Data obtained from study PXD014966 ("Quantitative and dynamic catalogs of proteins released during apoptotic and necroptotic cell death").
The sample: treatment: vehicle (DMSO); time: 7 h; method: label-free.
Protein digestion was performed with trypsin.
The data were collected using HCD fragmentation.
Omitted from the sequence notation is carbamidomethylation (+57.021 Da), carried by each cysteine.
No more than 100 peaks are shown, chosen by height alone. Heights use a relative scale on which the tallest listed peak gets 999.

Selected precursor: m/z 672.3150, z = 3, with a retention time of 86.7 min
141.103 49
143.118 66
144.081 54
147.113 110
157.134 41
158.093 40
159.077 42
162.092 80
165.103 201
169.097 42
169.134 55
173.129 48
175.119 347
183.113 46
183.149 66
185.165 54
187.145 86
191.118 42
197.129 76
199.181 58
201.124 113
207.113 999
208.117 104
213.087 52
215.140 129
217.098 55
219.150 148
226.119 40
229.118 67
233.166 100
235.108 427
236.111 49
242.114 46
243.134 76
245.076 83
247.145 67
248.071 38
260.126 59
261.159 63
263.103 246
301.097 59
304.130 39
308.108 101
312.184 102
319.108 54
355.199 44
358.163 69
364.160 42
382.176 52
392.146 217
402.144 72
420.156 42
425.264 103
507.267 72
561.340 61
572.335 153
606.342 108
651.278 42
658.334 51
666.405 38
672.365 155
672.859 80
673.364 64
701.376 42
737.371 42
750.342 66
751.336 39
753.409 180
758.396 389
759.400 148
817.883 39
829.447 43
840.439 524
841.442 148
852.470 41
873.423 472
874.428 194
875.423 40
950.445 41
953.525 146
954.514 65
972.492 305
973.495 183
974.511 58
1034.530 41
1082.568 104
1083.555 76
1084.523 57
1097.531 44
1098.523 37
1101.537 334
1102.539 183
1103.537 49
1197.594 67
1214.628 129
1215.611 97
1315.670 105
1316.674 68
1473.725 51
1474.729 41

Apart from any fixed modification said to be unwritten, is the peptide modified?
No, none.

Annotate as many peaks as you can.
ion	m/z
y_1 +R	175.12
y_3 +LH	425.26
y_4 +F	572.34
y_5 +E	701.38
y_6 +G	758.40
y_7 +D	873.42
y_8 +V	972.49
y_9 +E	1101.54
y_10 +L	1214.63
y_11 +T	1315.67
y_11++	658.33
y_13 +SA	1473.73
y_13++	737.37
b_2 +SF	235.11
b_3 +F	382.18
y_1-NH3	158.09
y_10-NH3	1197.59
b_2-H2O	217.10
a_2	207.11
internal SA	159.08
internal TL-CO	187.15
internal TL-H2O	197.13
internal EV-CO	201.12
internal TL	215.14
internal EV	229.12
internal FL-CO	233.17
internal SAT-H2O	242.11
internal LE	243.13
internal CS	248.07
internal SAT	260.13
internal FL	261.16
internal CSA-H2O	301.10
internal FC	308.11
internal CSA	319.11
internal CSAT	420.16
a_2 M+1	208.12
b_2 M+1	236.11
y_6 M+1	759.40
y_7 M+1	874.43
y_8 M+1	973.50
y_9 M+1	1102.54
y_9 M+2	1103.54
y_11 M+1	1316.67
y_13 M+1	1474.73

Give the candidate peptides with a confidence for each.
SFFCSATLEVDGEFLHR (0.99)